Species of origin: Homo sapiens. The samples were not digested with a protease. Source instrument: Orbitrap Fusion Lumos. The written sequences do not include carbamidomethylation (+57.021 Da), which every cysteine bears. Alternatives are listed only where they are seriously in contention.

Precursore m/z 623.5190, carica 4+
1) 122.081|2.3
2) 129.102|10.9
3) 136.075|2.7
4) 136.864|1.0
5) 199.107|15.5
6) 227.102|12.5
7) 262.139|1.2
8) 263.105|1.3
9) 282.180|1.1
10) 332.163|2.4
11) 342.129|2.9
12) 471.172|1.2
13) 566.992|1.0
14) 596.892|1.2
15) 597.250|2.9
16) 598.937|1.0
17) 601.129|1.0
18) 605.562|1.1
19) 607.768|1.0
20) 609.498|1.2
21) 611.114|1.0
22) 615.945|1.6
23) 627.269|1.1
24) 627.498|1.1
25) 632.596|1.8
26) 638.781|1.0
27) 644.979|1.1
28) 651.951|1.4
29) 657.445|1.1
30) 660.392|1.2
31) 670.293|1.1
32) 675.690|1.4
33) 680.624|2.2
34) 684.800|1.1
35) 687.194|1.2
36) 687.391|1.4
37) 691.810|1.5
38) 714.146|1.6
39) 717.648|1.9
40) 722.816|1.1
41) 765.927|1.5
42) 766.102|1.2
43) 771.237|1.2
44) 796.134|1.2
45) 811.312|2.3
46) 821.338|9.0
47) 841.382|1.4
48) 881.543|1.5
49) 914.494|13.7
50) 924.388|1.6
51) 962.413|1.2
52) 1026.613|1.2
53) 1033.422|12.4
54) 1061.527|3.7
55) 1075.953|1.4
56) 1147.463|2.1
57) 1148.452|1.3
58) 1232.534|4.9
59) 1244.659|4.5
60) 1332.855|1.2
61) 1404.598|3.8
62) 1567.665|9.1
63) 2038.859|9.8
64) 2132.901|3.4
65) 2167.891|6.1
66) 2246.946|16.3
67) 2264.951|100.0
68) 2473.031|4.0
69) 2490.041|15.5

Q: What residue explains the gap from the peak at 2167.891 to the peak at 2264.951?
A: The observed gap, 97.060, agrees with the residue mass of proline (P), 97.053.

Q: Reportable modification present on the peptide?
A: No modifications to list.

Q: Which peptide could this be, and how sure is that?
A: PEPEDENLYEKNPDSHGYDKD, 0.99

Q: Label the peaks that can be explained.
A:
136.075 → Y immonium
199.107 → a2
227.102 → b2
262.139 → y2
342.129 → int PED
471.172 → int EPED
566.992 → y19(4+)
597.250 → y5
598.937 → y15(3+)
811.312 → b7
821.338 → y7
924.388 → b8
962.413 → y16(2+)
1033.422 → y9
1075.953 → y18-NH3(2+)
1147.463 → y10
1404.598 → y12
1567.665 → y13
2038.859 → y17
2167.891 → y18
2246.946 → y19-H2O
2264.951 → y19